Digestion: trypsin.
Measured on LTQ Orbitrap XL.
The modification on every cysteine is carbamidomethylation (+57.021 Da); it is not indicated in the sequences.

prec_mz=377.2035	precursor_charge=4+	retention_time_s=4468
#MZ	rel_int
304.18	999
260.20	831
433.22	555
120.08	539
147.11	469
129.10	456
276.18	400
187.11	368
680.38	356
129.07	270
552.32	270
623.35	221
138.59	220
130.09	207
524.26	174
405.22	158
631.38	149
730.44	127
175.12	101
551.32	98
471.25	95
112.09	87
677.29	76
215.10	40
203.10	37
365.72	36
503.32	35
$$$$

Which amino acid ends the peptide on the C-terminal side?
Lysine (K).

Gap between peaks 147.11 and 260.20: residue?
With a residue mass of 113.08, leucine or isoleucine (L/I) matches the gap of 113.09.

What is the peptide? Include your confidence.
RFEEDVVQKDIK - 98%

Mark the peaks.
112.09,immonium R-NH3
120.08,immonium F
129.10,y1-H2O
130.09,y1-NH3
147.11,y1
187.11,int DV-CO
215.10,int DV
260.20,y2
276.18,a2
304.18,b2
365.72,y6(2+)
405.22,a3
433.22,b3
471.25,int VQKD
503.32,y4
677.29,b5
730.44,y6